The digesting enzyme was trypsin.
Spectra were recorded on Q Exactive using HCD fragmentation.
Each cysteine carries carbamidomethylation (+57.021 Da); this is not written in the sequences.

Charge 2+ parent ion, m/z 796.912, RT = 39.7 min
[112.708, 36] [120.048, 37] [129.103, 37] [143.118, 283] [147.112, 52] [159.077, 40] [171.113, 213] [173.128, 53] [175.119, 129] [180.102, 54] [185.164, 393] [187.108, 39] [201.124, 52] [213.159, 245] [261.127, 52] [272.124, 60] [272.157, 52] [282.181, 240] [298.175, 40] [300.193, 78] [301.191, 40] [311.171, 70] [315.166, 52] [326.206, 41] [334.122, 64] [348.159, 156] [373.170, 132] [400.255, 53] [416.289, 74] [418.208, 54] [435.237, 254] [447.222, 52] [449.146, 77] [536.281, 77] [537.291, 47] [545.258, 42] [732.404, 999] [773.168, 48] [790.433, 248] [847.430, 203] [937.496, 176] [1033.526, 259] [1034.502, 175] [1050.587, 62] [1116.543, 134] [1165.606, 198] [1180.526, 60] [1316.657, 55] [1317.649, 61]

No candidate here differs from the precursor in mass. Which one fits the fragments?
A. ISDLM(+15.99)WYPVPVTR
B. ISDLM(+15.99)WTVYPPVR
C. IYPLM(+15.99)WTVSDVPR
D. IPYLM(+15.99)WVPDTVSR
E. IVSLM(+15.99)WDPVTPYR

Candidate E. Match counts for b and y ions: 3 for A, 2 for B, 2 for C, 1 for D and 9 for E.

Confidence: high
Peaks accounted for: y6 (732.404), a2 (185.164), y8 (1033.526), y3 (435.237), b2 (213.159), b3-H2O (282.181), y7 (847.430), SLM(+15.99) internal (348.159), y9-CH4SO (1116.543), y1 (175.119), b3 (300.193), y4 (536.281), M(+15.99)WD internal (449.146), M(+15.99)W internal (334.122), y11-CH4SO isotope (1317.649), y9 (1180.526), y11-CH4SO (1316.657), y3-NH3 (418.208), SL-CO internal (173.128), SL internal (201.124), LM(+15.99) internal (261.127), PVT internal (298.175), VS internal (187.108)